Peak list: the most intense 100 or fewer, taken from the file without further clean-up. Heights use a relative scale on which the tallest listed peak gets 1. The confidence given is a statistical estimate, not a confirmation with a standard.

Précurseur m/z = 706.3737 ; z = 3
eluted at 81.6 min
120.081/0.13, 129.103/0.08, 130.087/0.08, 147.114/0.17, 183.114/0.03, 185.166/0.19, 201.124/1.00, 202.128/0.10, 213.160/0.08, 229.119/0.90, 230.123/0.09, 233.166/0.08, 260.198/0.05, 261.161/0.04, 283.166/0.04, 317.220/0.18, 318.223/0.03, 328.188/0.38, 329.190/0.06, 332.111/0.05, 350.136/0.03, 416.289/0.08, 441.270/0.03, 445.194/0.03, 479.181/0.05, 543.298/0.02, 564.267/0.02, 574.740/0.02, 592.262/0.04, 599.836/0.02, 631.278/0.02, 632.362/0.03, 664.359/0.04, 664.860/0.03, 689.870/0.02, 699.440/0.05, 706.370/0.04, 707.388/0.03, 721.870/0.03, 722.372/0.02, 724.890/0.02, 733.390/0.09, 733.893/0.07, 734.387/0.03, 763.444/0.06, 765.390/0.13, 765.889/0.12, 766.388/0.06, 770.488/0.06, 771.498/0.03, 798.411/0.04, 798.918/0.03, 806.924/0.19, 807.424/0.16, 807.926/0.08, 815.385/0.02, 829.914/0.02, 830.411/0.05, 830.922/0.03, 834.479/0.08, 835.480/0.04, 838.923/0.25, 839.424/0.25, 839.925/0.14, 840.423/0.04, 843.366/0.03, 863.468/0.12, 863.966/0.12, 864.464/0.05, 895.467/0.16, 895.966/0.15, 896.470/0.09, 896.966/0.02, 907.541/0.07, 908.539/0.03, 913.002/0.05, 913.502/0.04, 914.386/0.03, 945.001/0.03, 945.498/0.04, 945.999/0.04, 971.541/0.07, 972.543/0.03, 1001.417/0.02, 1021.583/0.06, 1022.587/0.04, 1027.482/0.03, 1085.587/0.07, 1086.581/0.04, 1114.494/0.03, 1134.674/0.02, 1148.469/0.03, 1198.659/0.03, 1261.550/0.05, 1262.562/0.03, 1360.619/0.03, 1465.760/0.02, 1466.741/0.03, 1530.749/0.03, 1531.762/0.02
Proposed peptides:
1. DLVIFSDELNHASM[Oxidation]IVGIK, very high
PTMs: oxidation on M14
Chemical formula: C94H153N23O30S
Monoisotopic mass: 2116.0874 Da
Bonds covered: 15 of 18
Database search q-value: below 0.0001
Precursor neutral mass: 2116.099 Da
Identified fragments:
147.11  y1
260.20  y2
317.22  y3
416.29  y4
763.44  y7
834.48  y8
971.54  y9
1085.59  y10
543.30  y10 2+
1198.66  y11
599.84  y11 2+
664.36  y12 2+
721.87  y13 2+
765.39  y14 2+
838.92  y15 2+
895.47  y16 2+
945.00  y17 2+
229.12  b2
328.19  b3
441.27  b4
129.10  y1-H2O
130.09  y1-NH3
699.44  y7-CH4SO
907.54  y9-CH4SO
1021.58  y10-CH4SO
1134.67  y11-CH4SO
632.36  y12-CH4SO 2+
689.87  y13-CH4SO 2+
733.39  y14-CH4SO 2+
806.92  y15-CH4SO 2+
829.91  y15-H2O 2+
830.41  y15-NH3 2+
863.47  y16-CH4SO 2+
913.00  y17-CH4SO 2+
201.12  a2
706.37  p 3+
185.17  internal LV-CO
213.16  internal LV
233.17  internal IF-CO
261.16  internal IF
332.11  internal SDE
350.14  internal FSD
445.19  internal SDEL
479.18  internal FSDE
120.08  immonium F
202.13  a2 iso1
230.12  b2 iso1
318.22  y3 iso1
329.19  b3 iso1
664.86  y12 2+ iso1
722.37  y13 2+ iso1
733.89  y14-CH4SO 2+ iso1
765.89  y14 2+ iso1
766.39  y14 2+ iso2
807.42  y15-CH4SO 2+ iso1
807.93  y15-CH4SO 2+ iso2
835.48  y8 iso1
839.42  y15 2+ iso1
839.93  y15 2+ iso2
840.42  y15 2+ iso3
863.97  y16-CH4SO 2+ iso1
864.46  y16-CH4SO 2+ iso2
895.97  y16 2+ iso1
896.47  y16 2+ iso2
896.97  y16 2+ iso3
908.54  y9-CH4SO iso1
913.50  y17-CH4SO 2+ iso1
945.50  y17 2+ iso1
946.00  y17 2+ iso2
972.54  y9 iso1
1022.59  y10-CH4SO iso1

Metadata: This one is from Saccharomyces cerevisiae. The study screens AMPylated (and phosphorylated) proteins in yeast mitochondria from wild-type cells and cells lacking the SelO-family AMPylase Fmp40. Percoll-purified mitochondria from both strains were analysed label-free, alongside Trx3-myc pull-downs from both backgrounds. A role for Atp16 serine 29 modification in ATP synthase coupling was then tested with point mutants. The sample: material: mitochondria; genotype: fmp40 deletion; method: Orbitrap Exploris 480, DDA positive mode. Protein cleavage by trypsin. How were the ions fragmented? By HCD.